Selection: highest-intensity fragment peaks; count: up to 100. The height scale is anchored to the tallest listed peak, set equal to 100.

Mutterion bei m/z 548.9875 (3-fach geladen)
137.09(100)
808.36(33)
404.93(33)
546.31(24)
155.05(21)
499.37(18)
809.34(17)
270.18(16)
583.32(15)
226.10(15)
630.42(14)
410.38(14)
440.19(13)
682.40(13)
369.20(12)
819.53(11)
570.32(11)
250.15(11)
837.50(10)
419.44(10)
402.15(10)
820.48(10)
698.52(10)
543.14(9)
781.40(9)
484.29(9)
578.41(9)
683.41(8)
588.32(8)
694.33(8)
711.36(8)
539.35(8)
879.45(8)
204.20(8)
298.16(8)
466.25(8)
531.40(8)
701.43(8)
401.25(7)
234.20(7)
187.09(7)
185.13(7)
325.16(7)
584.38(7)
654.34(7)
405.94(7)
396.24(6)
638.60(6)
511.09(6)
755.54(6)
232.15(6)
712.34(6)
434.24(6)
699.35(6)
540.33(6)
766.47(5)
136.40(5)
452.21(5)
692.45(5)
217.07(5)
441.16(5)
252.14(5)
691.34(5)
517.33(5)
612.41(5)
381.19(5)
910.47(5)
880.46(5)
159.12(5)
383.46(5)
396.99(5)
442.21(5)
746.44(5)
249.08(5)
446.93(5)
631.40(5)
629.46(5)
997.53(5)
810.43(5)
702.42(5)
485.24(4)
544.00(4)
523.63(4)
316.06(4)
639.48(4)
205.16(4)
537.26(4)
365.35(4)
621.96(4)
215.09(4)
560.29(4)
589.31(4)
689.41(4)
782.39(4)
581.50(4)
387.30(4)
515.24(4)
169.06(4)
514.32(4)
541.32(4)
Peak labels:
137.09 y1-H2O
155.05 y1
232.15 b2-H2O
250.15 b2
252.14 y2-H2O
270.18 y2
369.20 y3
404.93 y7++
410.38 b7-H2O++
419.44 b7++
440.19 y8++
484.29 y4
499.37 y9-H2O++
515.24 b4
543.14 precursor-H2O+++
583.32 y5
584.38 y5 13C
630.42 y11++ or b5
694.33 y6-NH3
698.52 y12++
711.36 y6
766.47 b6
808.36 y7
809.34 y7 13C
819.53 b7-H2O
837.50 b7
879.45 y8
880.46 y8 13C
Likeliest peptide: K[Label:13C(6)15N(2)]LK[Label:13C(6)15N(2)]EDK[Label:13C(6)15N(2)]APQVDVDK[Label:13C(6)15N(2)], probability 99%
Modified residues: a heavy SILAC label on K1, a heavy SILAC label on K3, a heavy SILAC label on K6 and a heavy SILAC label on K14 | Molecular formula: C46[13C]24H121N11[15N]8O24 | Calculated monoisotopic mass: 1643.9400 Da | Precursor error: +0.4 ppm | Matched intensity: 49% | Cleavages seen: 10 of 13 | Protein match: Glycine--tRNA ligase (GARS1, P41250) | Taxon: Homo sapiens | Neutral mass: 1643.941 Da | Residues the ladder does not order: K1-L2, K3-E4, D5-K6

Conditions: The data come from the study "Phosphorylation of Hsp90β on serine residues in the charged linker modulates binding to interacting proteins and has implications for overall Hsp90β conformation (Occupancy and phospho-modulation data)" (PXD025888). In terms of species, the sample is from Homo sapiens. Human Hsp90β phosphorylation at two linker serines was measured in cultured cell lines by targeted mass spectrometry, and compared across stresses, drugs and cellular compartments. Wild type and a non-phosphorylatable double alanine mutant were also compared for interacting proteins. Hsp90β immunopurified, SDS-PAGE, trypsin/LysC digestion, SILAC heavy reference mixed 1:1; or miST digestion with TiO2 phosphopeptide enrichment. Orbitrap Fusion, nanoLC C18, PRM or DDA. Mass spectrometer: Orbitrap Fusion. MS2 resolution: low (0.5 m/z tolerance).